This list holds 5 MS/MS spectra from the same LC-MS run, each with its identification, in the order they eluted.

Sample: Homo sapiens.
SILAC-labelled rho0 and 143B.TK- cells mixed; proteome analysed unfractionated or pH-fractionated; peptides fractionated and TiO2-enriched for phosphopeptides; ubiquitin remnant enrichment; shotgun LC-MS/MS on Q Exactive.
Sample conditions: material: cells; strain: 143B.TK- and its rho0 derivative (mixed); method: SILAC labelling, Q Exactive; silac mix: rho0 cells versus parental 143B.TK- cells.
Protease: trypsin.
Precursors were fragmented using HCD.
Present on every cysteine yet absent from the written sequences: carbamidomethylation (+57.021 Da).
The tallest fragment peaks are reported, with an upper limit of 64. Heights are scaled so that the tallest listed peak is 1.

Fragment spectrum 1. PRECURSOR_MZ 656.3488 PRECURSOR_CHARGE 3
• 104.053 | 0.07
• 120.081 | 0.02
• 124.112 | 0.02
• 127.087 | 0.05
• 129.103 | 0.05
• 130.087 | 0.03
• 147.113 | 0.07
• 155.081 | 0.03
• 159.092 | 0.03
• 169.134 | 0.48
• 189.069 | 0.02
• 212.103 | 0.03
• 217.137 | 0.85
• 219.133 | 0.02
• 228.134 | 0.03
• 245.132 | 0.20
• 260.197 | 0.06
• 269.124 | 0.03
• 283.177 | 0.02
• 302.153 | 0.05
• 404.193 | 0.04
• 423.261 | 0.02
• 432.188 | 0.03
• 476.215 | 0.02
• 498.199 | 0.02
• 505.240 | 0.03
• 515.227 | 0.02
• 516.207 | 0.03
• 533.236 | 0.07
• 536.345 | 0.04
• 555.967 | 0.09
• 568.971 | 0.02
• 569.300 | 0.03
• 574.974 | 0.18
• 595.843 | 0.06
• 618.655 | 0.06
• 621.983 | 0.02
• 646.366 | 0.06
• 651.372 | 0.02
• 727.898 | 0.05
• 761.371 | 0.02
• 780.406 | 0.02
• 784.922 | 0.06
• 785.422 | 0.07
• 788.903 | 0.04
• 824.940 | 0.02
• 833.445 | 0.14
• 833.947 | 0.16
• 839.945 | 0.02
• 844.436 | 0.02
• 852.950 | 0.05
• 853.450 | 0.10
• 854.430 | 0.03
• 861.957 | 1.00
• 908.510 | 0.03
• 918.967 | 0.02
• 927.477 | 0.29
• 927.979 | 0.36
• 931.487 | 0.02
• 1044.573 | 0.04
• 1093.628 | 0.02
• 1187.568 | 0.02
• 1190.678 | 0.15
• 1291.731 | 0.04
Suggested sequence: IMGPNYTPGKKEDLYLK - 99%
Mods: none | Intensity explained: 82%
Peak identities:
• 104.053 | 0.07 Imm-M
• 120.081 | 0.02 unknown
• 124.112 | 0.02 unknown
• 127.087 | 0.05 internal-GP-CO
• 129.103 | 0.05 y1-H2O
• 130.087 | 0.03 y1-NH3
• 147.113 | 0.07 y1
• 155.081 | 0.03 internal-GP
• 159.092 | 0.03 unknown
• 169.134 | 0.48 unknown
• 189.069 | 0.02 internal-MG
• 212.103 | 0.03 internal-PN
• 217.137 | 0.85 a2
• 219.133 | 0.02 unknown
• 228.134 | 0.03 unknown
• 245.132 | 0.20 b2
• 260.197 | 0.06 y2
• 269.124 | 0.03 internal-GPN
• 283.177 | 0.02 internal-PGK
• 302.153 | 0.05 b3
• 404.193 | 0.04 unknown
• 423.261 | 0.02 y3
• 432.188 | 0.03 internal-GPNY
• 476.215 | 0.02 internal-PNYT
• 498.199 | 0.02 unknown
• 505.240 | 0.03 unknown
• 515.227 | 0.02 unknown
• 516.207 | 0.03 unknown
• 533.236 | 0.07 unknown
• 536.345 | 0.04 y4
• 555.967 | 0.09 y14^3
• 568.971 | 0.02 unknown
• 569.300 | 0.03 unknown
• 574.974 | 0.18 y15^3
• 595.843 | 0.06 y10^2
• 618.655 | 0.06 y16^3
• 621.983 | 0.02 unknown
• 646.366 | 0.06 y11^2
• 651.372 | 0.02 y5
• 727.898 | 0.05 y12^2
• 761.371 | 0.02 unknown
• 780.406 | 0.02 y6
• 784.922 | 0.06 y13^2
• 785.422 | 0.07 y13^2 13C
• 788.903 | 0.04 unknown
• 824.940 | 0.02 y14-NH3^2
• 833.445 | 0.14 y14^2
• 833.947 | 0.16 y14^2 13C
• 839.945 | 0.02 unknown
• 844.436 | 0.02 unknown
• 852.950 | 0.05 y15-H2O^2
• 853.450 | 0.10 y15-NH3^2
• 854.430 | 0.03 b15^2
• 861.957 | 1.00 y15^2
• 908.510 | 0.03 y7
• 918.967 | 0.02 y16-NH3^2
• 927.477 | 0.29 y16^2
• 927.979 | 0.36 y16^2 13C
• 931.487 | 0.02 unknown
• 1044.573 | 0.04 unknown
• 1093.628 | 0.02 y9
• 1187.568 | 0.02 unknown
• 1190.678 | 0.15 y10
• 1291.731 | 0.04 y11

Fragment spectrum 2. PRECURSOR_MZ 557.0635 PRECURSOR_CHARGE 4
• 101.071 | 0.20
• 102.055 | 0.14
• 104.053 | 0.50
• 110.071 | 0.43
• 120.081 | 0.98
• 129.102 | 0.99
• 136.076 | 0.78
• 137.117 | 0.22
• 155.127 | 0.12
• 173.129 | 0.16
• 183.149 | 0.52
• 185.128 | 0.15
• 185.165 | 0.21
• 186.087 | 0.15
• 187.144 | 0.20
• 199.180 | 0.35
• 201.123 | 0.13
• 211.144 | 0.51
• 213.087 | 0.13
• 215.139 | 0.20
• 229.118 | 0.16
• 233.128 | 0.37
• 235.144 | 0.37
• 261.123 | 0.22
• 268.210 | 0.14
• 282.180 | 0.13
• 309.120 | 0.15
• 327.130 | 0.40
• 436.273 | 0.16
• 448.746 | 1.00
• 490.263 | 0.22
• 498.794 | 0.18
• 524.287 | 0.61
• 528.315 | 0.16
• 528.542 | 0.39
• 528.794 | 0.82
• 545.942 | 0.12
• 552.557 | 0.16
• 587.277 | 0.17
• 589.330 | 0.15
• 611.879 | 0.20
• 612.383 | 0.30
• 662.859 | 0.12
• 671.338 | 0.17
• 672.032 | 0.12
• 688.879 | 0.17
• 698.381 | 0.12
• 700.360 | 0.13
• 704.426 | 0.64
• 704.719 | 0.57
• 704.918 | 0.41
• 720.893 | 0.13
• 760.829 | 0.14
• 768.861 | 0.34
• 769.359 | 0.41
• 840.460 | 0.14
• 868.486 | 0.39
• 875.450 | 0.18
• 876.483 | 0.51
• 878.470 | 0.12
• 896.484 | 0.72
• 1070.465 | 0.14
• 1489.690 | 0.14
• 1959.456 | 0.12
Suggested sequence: IPYVDTQGQLIKPDKPNGIK picked at isotope +1 - 90%
Mods: none | Intensity explained: 37%
Peak identities:
• 101.071 | 0.20 Imm-Q
• 102.055 | 0.14 unknown
• 104.053 | 0.50 unknown
• 110.071 | 0.43 unknown
• 120.081 | 0.98 unknown
• 129.102 | 0.99 y1-H2O
• 136.076 | 0.78 Imm-Y
• 137.117 | 0.22 unknown
• 155.127 | 0.12 unknown
• 173.129 | 0.16 unknown
• 183.149 | 0.52 a2
• 185.128 | 0.15 unknown
• 185.165 | 0.21 unknown
• 186.087 | 0.15 unknown
• 187.144 | 0.20 unknown
• 199.180 | 0.35 unknown
• 201.123 | 0.13 unknown
• 211.144 | 0.51 b2
• 213.087 | 0.13 unknown
• 215.139 | 0.20 unknown
• 229.118 | 0.16 unknown
• 233.128 | 0.37 unknown
• 235.144 | 0.37 unknown
• 261.123 | 0.22 unknown
• 268.210 | 0.14 unknown
• 282.180 | 0.13 unknown
• 309.120 | 0.15 unknown
• 327.130 | 0.40 unknown
• 436.273 | 0.16 unknown
• 448.746 | 1.00 unknown
• 490.263 | 0.22 unknown
• 498.794 | 0.18 y9^2
• 524.287 | 0.61 unknown
• 528.315 | 0.16 y5
• 528.542 | 0.39 y19^4
• 528.794 | 0.82 y19^4 13C
• 545.942 | 0.12 unknown
• 552.557 | 0.16 prec-NH3^4
• 587.277 | 0.17 unknown
• 589.330 | 0.15 unknown
• 611.879 | 0.20 y11^2
• 612.383 | 0.30 y11^2 13C
• 662.859 | 0.12 unknown
• 671.338 | 0.17 b6-H2O
• 672.032 | 0.12 y18^3
• 688.879 | 0.17 unknown
• 698.381 | 0.12 unknown
• 700.360 | 0.13 unknown
• 704.426 | 0.64 y13^2
• 704.719 | 0.57 unknown
• 704.918 | 0.41 unknown
• 720.893 | 0.13 unknown
• 760.829 | 0.14 unknown
• 768.861 | 0.34 unknown
• 769.359 | 0.41 unknown
• 840.460 | 0.14 b15-NH3^2
• 868.486 | 0.39 y8
• 875.450 | 0.18 unknown
• 876.483 | 0.51 y16^2
• 878.470 | 0.12 unknown
• 896.484 | 0.72 unknown
• 1070.465 | 0.14 unknown
• 1489.690 | 0.14 unknown
• 1959.456 | 0.12 unknown

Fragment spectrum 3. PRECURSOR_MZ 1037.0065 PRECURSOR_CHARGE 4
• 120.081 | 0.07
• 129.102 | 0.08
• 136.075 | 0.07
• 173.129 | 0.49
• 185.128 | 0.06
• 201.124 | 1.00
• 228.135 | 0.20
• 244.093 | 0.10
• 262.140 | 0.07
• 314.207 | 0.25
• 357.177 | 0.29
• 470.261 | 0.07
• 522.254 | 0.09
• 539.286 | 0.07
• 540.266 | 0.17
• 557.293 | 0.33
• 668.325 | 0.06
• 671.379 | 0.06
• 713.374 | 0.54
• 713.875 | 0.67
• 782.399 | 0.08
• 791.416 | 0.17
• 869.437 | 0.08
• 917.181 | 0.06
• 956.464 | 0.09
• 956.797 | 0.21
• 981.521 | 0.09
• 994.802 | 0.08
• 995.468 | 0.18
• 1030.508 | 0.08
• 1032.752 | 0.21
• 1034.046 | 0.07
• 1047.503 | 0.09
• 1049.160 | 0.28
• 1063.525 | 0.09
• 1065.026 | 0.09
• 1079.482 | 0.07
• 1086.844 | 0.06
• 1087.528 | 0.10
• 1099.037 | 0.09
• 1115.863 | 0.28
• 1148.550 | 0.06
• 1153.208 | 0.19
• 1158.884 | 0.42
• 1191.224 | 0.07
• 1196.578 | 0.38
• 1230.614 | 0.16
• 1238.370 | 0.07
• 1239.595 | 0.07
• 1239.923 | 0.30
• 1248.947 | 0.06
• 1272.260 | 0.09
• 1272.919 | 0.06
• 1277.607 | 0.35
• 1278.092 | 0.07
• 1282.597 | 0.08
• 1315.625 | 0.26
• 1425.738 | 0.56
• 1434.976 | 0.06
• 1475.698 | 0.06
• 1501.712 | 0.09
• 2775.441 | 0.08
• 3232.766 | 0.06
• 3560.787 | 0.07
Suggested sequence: SLLNEIESIYDERQEQATEENAGVPVGPHLSLAYEDK picked at isotope +1 - 85% or something else - 15%
Mods: none | Intensity explained: 74%
Peak identities:
• 120.081 | 0.07 unknown
• 129.102 | 0.08 y1-H2O
• 136.075 | 0.07 Imm-Y
• 173.129 | 0.49 a2
• 185.128 | 0.06 internal-LA
• 201.124 | 1.00 b2
• 228.135 | 0.20 internal-LN
• 244.093 | 0.10 internal-NE
• 262.140 | 0.07 y2
• 314.207 | 0.25 b3
• 357.177 | 0.29 internal-LNE
• 470.261 | 0.07 internal-LLNE
• 522.254 | 0.09 unknown
• 539.286 | 0.07 b5-H2O
• 540.266 | 0.17 b5-NH3
• 557.293 | 0.33 b5
• 668.325 | 0.06 unknown
• 671.379 | 0.06 unknown
• 713.374 | 0.54 y13^2
• 713.875 | 0.67 y13^2 13C
• 782.399 | 0.08 b7-NH3
• 791.416 | 0.17 y15^2
• 869.437 | 0.08 b8-NH3
• 917.181 | 0.06 unknown
• 956.464 | 0.09 y26^3
• 956.797 | 0.21 y26^3 13C
• 981.521 | 0.09 b9-H2O
• 994.802 | 0.08 y27^3
• 995.468 | 0.18 unknown
• 1030.508 | 0.08 unknown
• 1032.752 | 0.21 unknown
• 1034.046 | 0.07 unknown
• 1047.503 | 0.09 unknown
• 1049.160 | 0.28 y28^3
• 1063.525 | 0.09 y20^2
• 1065.026 | 0.09 unknown
• 1079.482 | 0.07 unknown
• 1086.844 | 0.06 y29^3
• 1087.528 | 0.10 unknown
• 1099.037 | 0.09 y21^2
• 1115.863 | 0.28 y30^3
• 1148.550 | 0.06 unknown
• 1153.208 | 0.19 unknown
• 1158.884 | 0.42 y31^3
• 1191.224 | 0.07 unknown
• 1196.578 | 0.38 y32^3
• 1230.614 | 0.16 unknown
• 1238.370 | 0.07 unknown
• 1239.595 | 0.07 y33^3
• 1239.923 | 0.30 y33^3 13C
• 1248.947 | 0.06 unknown
• 1272.260 | 0.09 unknown
• 1272.919 | 0.06 unknown
• 1277.607 | 0.35 b11
• 1278.092 | 0.07 unknown
• 1282.597 | 0.08 unknown
• 1315.625 | 0.26 unknown
• 1425.738 | 0.56 y13
• 1434.976 | 0.06 unknown
• 1475.698 | 0.06 unknown
• 1501.712 | 0.09 unknown
• 2775.441 | 0.08 unknown
• 3232.766 | 0.06 unknown
• 3560.787 | 0.07 unknown

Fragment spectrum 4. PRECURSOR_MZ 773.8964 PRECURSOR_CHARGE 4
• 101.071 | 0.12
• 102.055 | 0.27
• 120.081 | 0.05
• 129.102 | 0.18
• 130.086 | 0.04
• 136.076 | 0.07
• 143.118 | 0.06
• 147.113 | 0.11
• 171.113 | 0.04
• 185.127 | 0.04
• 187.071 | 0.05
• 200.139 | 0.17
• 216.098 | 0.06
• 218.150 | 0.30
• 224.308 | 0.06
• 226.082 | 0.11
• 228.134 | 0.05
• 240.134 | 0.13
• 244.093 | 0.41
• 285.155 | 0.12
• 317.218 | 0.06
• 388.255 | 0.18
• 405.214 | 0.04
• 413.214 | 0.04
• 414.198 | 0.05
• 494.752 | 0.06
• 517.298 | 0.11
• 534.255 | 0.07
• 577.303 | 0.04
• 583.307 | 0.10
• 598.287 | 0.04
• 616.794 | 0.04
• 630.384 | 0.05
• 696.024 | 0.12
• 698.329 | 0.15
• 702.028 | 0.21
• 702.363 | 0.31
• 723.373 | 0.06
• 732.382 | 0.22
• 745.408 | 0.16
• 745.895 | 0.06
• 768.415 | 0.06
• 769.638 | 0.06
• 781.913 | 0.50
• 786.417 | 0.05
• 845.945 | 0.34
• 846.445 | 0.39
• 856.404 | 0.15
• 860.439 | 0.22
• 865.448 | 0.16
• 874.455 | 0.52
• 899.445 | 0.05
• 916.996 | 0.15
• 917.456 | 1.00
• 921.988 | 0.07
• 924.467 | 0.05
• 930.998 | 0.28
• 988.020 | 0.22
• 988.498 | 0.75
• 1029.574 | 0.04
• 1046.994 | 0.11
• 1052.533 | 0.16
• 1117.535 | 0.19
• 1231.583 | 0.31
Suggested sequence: EKFEPTVFRDTLVQGLNEAGDDLEAVAK picked at isotope +1 - 90%
Mods: none | Intensity explained: 87%
Peak identities:
• 101.071 | 0.12 Imm-Q
• 102.055 | 0.27 a1
• 120.081 | 0.05 Imm-F
• 129.102 | 0.18 y1-H2O
• 130.086 | 0.04 y1-NH3
• 136.076 | 0.07 unknown
• 143.118 | 0.06 internal-GL-CO
• 147.113 | 0.11 y1
• 171.113 | 0.04 internal-GL
• 185.127 | 0.04 unknown
• 187.071 | 0.05 unknown
• 200.139 | 0.17 y2-H2O
• 216.098 | 0.06 internal-NE-CO
• 218.150 | 0.30 y2
• 224.308 | 0.06 unknown
• 226.082 | 0.11 internal-NE-H2O
• 228.134 | 0.05 internal-VQ
• 240.134 | 0.13 b2-H2O
• 244.093 | 0.41 internal-NE
• 285.155 | 0.12 internal-VQG
• 317.218 | 0.06 y3
• 388.255 | 0.18 y4
• 405.214 | 0.04 b3
• 413.214 | 0.04 internal-QGLN
• 414.198 | 0.05 internal-GLNE
• 494.752 | 0.06 y10^2
• 517.298 | 0.11 y5
• 534.255 | 0.07 b4
• 577.303 | 0.04 unknown
• 583.307 | 0.10 b15^3
• 598.287 | 0.04 unknown
• 616.794 | 0.04 unknown
• 630.384 | 0.05 y6
• 696.024 | 0.12 unknown
• 698.329 | 0.15 unknown
• 702.028 | 0.21 b18^3
• 702.363 | 0.31 b18^3 13C
• 723.373 | 0.06 b12-H2O^2
• 732.382 | 0.22 b12^2
• 745.408 | 0.16 y7
• 745.895 | 0.06 unknown
• 768.415 | 0.06 unknown
• 769.638 | 0.06 unknown
• 781.913 | 0.50 b13^2
• 786.417 | 0.05 unknown
• 845.945 | 0.34 b14^2
• 846.445 | 0.39 b14^2 13C
• 856.404 | 0.15 unknown
• 860.439 | 0.22 y8
• 865.448 | 0.16 b15-H2O^2
• 874.455 | 0.52 b15^2
• 899.445 | 0.05 y9-H2O
• 916.996 | 0.15 unknown
• 917.456 | 1.00 y9
• 921.988 | 0.07 unknown
• 924.467 | 0.05 unknown
• 930.998 | 0.28 b16^2
• 988.020 | 0.22 b17^2
• 988.498 | 0.75 y10
• 1029.574 | 0.04 unknown
• 1046.994 | 0.11 unknown
• 1052.533 | 0.16 b18^2
• 1117.535 | 0.19 y11
• 1231.583 | 0.31 y12

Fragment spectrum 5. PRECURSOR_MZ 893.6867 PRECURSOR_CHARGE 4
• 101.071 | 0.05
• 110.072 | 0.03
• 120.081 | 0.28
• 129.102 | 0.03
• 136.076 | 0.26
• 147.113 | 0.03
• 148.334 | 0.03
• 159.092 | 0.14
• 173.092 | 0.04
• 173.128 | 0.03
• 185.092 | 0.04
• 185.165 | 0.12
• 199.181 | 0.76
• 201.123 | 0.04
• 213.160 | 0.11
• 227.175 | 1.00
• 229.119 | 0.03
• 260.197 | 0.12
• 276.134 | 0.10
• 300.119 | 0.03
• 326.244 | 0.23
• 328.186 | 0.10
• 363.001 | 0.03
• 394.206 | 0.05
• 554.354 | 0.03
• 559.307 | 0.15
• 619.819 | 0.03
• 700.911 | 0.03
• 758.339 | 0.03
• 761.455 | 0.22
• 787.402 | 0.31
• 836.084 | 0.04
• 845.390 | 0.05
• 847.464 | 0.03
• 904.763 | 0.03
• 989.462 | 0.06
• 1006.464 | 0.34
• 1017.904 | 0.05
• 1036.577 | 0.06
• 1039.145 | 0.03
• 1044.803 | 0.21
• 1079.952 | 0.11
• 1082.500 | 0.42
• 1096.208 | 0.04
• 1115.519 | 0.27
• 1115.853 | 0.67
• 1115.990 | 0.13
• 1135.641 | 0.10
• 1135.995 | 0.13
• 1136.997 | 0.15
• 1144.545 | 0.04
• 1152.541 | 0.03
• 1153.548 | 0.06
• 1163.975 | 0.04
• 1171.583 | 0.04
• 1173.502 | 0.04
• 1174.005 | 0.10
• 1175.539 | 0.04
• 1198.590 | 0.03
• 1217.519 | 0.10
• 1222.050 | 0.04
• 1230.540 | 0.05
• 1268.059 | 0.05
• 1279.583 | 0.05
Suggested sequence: LLVLDPAQRIDSDDALNHDFFWSDPMPSDLK picked at isotope +1 - 90%
Mods: none | Intensity explained: 72%
Peak identities:
• 101.071 | 0.05 Imm-Q
• 110.072 | 0.03 Imm-H
• 120.081 | 0.28 Imm-F
• 129.102 | 0.03 y1-H2O
• 136.076 | 0.26 unknown
• 147.113 | 0.03 y1
• 148.334 | 0.03 unknown
• 159.092 | 0.14 Imm-W
• 173.092 | 0.04 unknown
• 173.128 | 0.03 unknown
• 185.092 | 0.04 internal-PS
• 185.165 | 0.12 internal-LV-CO
• 199.181 | 0.76 a2
• 201.123 | 0.04 internal-LD-CO
• 213.160 | 0.11 internal-LV
• 227.175 | 1.00 b2
• 229.119 | 0.03 internal-LD
• 260.197 | 0.12 y2
• 276.134 | 0.10 unknown
• 300.119 | 0.03 internal-SDP
• 326.244 | 0.23 b3
• 328.186 | 0.10 internal-VLD
• 363.001 | 0.03 unknown
• 394.206 | 0.05 y7^2
• 554.354 | 0.03 b5
• 559.307 | 0.15 y5
• 619.819 | 0.03 unknown
• 700.911 | 0.03 unknown
• 758.339 | 0.03 unknown
• 761.455 | 0.22 unknown
• 787.402 | 0.31 y7
• 836.084 | 0.04 unknown
• 845.390 | 0.05 unknown
• 847.464 | 0.03 unknown
• 904.763 | 0.03 unknown
• 989.462 | 0.06 y9
• 1006.464 | 0.34 y26^3
• 1017.904 | 0.05 unknown
• 1036.577 | 0.06 unknown
• 1039.145 | 0.03 unknown
• 1044.803 | 0.21 y27^3
• 1079.952 | 0.11 unknown
• 1082.500 | 0.42 y28^3
• 1096.208 | 0.04 unknown
• 1115.519 | 0.27 y29^3
• 1115.853 | 0.67 y29^3 13C
• 1115.990 | 0.13 unknown
• 1135.641 | 0.10 unknown
• 1135.995 | 0.13 unknown
• 1136.997 | 0.15 unknown
• 1144.545 | 0.04 unknown
• 1152.541 | 0.03 unknown
• 1153.548 | 0.06 unknown
• 1163.975 | 0.04 unknown
• 1171.583 | 0.04 unknown
• 1173.502 | 0.04 unknown
• 1174.005 | 0.10 unknown
• 1175.539 | 0.04 y10
• 1198.590 | 0.03 b21^2
• 1217.519 | 0.10 y21-H2O^2
• 1222.050 | 0.04 unknown
• 1230.540 | 0.05 unknown
• 1268.059 | 0.05 unknown
• 1279.583 | 0.05 unknown